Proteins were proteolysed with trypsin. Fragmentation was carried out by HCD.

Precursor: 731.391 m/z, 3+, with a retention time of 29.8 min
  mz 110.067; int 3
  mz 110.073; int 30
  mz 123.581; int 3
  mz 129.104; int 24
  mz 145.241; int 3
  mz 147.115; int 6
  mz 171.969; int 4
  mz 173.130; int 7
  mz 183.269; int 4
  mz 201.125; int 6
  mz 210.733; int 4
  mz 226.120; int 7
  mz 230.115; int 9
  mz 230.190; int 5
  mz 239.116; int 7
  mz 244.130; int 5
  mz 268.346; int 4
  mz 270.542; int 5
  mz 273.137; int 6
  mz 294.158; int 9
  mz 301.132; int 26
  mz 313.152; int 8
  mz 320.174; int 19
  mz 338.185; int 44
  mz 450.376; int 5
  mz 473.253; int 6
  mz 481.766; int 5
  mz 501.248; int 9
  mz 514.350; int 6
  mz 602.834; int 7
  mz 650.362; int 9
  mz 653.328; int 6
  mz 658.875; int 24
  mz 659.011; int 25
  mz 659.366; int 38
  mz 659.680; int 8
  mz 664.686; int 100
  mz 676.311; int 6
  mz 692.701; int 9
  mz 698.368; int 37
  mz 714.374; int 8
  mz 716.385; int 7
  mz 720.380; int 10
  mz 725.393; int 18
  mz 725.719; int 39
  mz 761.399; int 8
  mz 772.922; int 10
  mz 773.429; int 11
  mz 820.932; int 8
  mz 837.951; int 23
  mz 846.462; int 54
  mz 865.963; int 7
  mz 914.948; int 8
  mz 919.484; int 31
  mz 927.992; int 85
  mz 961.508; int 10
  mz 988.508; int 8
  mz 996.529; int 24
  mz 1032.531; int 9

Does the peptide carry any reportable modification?
The answer is no.

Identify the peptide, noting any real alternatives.
VTHYFIDLNKKENKNSNK
ID confidence: 99%

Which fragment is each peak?
147.115 -> y1; 961.508 -> y8; 658.875 -> y11 2+; 716.385 -> y12 2+; 772.922 -> y13 2+; 846.462 -> y14 2+; 927.992 -> y15 2+; 996.529 -> y16 2+; 664.686 -> y16 3+; 698.368 -> y17 3+; 201.125 -> b2; 338.185 -> b3; 501.248 -> b4; 761.399 -> b6; 865.963 -> b14 2+; 129.104 -> y1-H2O; 244.130 -> y2-NH3; 650.362 -> y11-NH3 2+; 837.951 -> y14-NH3 2+; 919.484 -> y15-NH3 2+; 320.174 -> b3-H2O; 173.130 -> a2; 473.253 -> a4; 725.393 -> precursor-H2O 3+; 725.719 -> precursor-NH3 3+; 239.116 -> internal-TH; 273.137 -> internal-HY-CO; 301.132 -> internal-HY; 110.073 -> Imm-H; 773.429 -> y13 2+ M+1